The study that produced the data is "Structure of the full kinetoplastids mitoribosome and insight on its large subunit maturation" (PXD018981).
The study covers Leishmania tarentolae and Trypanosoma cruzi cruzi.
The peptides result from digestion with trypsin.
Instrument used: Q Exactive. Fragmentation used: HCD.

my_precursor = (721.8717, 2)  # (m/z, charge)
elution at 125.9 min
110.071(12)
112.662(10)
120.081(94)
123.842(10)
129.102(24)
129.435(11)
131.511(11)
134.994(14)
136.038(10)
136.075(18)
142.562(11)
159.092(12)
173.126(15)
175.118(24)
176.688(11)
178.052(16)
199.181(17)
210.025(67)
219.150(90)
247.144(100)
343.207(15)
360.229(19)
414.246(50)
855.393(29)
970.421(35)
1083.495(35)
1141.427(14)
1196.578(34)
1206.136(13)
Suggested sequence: FVILDYYDAPAR
Match confidence: very strong
Modified residues: none
Molecular formula: C69H99N15O19
Calculated monoisotopic mass: 1441.7242 Da
Precursor error: +3.2 ppm
Bonds covered: 7 of 11
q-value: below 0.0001
Species: Leishmania tarentolae
Peak identities:
110.071(12) none
112.662(10) none
120.081(94) imm. F
123.842(10) none
129.102(24) none
129.435(11) none
131.511(11) none
134.994(14) none
136.038(10) none
136.075(18) imm. Y
142.562(11) none
159.092(12) none
173.126(15) none
175.118(24) y1
176.688(11) none
178.052(16) none
199.181(17) none
210.025(67) none
219.150(90) a2
247.144(100) b2
343.207(15) y3
360.229(19) b3
414.246(50) y4
855.393(29) y7
970.421(35) y8
1083.495(35) y9
1141.427(14) none
1196.578(34) y10
1206.136(13) none